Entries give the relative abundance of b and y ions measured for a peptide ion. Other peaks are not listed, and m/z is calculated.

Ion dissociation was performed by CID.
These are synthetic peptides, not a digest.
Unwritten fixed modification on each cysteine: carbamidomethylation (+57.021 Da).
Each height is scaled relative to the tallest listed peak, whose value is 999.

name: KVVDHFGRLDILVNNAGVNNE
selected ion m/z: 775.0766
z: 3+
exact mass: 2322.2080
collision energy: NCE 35
#Mass  int  assignment
262.103  20  y_2
376.146  70  y_3
442.266  30  b_4
470.262  10  b_8++
475.215  10  y_4
526.804  10  b_9++
532.236  30  y_5
584.317  100  b_10++
603.273  30  y_6
640.859  150  b_11++
697.401  220  b_12++
717.316  50  y_7
726.393  380  b_6
746.935  529  b_13++
803.957  120  b_14++
831.359  90  y_8
860.978  210  b_15++
872.952  10  y_16++
896.497  509  b_16++
925.008  270  b_17++
930.428  40  y_9
941.482  30  y_17++
974.542  999  b_18++
1031.563  420  b_19++
1043.512  30  y_10
1048.530  20  y_19++
1088.585  130  b_20++
1098.064  40  y_20++
1156.596  10  y_11